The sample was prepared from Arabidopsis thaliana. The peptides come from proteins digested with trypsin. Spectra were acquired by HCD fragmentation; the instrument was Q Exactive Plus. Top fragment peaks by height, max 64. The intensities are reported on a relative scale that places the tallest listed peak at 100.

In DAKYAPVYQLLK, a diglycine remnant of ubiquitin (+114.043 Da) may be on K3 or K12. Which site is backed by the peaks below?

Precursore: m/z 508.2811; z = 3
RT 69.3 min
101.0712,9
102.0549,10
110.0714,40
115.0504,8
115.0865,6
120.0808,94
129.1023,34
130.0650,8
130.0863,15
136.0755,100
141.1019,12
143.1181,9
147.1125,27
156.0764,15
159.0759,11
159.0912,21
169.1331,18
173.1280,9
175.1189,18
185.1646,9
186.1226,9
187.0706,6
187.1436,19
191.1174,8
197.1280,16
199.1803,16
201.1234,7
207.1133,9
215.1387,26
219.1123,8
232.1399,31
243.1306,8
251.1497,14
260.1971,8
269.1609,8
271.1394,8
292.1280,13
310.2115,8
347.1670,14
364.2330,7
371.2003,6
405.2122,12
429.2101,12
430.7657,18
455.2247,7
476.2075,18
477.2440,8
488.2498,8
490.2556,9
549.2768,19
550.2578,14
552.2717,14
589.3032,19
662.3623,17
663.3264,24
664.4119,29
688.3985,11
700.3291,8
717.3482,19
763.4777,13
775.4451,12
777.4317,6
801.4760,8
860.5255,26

A modification at K3 accounts for y1 at 147.1125, y5 at 664.4119 and y7 at 860.5255, whereas one at K12 does not. The modification lies on K3, hence DAK[+114.0429]YAPVYQLLK.

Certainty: 0.99
Annotation:
| m/z | ion |
|---|---|
| 101.07 | immonium Q |
| 129.10 | y1-H2O |
| 130.09 | y1-NH3 |
| 136.08 | immonium Y |
| 147.11 | y1 |
| 159.08 | a2 |
| 187.07 | b2 |
| 187.14 | y3++ |
| 260.20 | y2 |
| 405.21 | internal YQL |
| 429.21 | b3 |
| 430.77 | y7++ |
| 477.24 | internal AK[+114.0429]Y |
| 488.25 | internal PVYQ |
| 664.41 | y5 |
| 763.48 | y6 |
| 860.53 | y7 |